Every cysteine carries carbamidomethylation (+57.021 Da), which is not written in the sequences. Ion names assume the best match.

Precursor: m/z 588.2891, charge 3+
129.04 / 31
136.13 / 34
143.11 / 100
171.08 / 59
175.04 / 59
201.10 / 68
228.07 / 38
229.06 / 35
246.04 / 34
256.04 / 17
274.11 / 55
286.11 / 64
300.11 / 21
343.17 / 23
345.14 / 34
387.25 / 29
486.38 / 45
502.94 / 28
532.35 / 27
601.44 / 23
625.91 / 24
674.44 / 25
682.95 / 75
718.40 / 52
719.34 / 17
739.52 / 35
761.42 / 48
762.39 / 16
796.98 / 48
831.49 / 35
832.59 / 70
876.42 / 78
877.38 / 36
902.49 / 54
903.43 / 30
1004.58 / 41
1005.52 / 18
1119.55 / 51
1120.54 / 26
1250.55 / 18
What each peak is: 175.04 -> y1, 274.11 -> y2, 387.25 -> y3, 486.38 -> y4, 601.44 -> y5, 761.42 -> y6, 876.42 -> y7, 1004.58 -> y8, 502.94 -> y8^2, 1119.55 -> y9, 1250.55 -> y10, 625.91 -> y10^2, 682.95 -> y11^2, 739.52 -> y12^2, 796.98 -> y13^2, 832.59 -> y14^2, 171.08 -> b2, 286.11 -> b3, 143.11 -> a2, 762.39 -> y6 M+1, 877.38 -> y7 M+1, 1005.52 -> y8 M+1, 1120.54 -> y9 M+1
Candidate sequences:
1. VADINMDKDCDVLVR: secure, 99%
Molecular formula: C72H123N21O26S2
Error: +3.7 ppm
Neutral mass: 1761.845 Da
Stretches of unproven order: none

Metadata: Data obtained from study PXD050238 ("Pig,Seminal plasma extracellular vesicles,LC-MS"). Species of origin: Sus scrofa domesticus. The sample: strain: Yorkshire; material: seminal plasma extracellular vesicles; extract: ultracentrifugation-isolated vesicles, urea lysis, FASP trypsin digest. Digested with trypsin. Note that the data were acquired on Orbitrap Fusion with HCD fragmentation. MS2 resolution: low (0.5 m/z tolerance).